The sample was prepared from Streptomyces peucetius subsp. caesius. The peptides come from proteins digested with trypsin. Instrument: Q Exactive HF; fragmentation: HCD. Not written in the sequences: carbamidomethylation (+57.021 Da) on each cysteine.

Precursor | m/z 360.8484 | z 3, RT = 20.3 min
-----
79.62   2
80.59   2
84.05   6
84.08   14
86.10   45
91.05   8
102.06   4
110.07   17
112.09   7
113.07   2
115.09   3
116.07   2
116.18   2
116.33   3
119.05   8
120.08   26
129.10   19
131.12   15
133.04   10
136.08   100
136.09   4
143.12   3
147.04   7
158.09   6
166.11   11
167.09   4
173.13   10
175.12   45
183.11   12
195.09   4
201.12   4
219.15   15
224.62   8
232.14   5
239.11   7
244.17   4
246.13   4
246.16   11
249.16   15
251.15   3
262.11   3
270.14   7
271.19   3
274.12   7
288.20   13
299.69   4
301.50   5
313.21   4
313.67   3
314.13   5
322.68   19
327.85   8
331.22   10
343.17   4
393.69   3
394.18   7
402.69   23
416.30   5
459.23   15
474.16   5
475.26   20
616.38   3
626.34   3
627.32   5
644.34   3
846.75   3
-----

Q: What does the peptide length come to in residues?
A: 8 residues in total.

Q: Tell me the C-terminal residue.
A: Arginine (R)

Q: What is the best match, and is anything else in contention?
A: YLCPTDRR
Confidence in the match: confident

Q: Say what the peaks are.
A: {"175.12": "y1", "331.22": "y2", "166.11": "y2²⁺", "644.34": "y5", "322.68": "y5²⁺", "402.69": "y6²⁺", "459.23": "y7²⁺", "158.09": "y1-NH3", "313.21": "y2-H2O", "626.34": "y5-H2O", "627.32": "y5-NH3", "313.67": "y5-H2O²⁺", "393.69": "y6-H2O²⁺", "394.18": "y6-NH3²⁺", "249.16": "a2", "246.13": "internal LC-CO", "274.12": "internal LC", "314.13": "internal PTD", "474.16": "internal CPTD", "86.10": "Imm-L/I", "112.09": "Imm-R-NH3", "133.04": "Imm-C(cam)", "136.08": "Imm-Y"}

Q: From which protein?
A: MarR family transcriptional regulator (OGH68_18460, A0ABY6I8D1), residues 93 to 100.

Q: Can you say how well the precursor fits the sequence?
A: m/z (calc) = 360.8467; error = +4.8 ppm.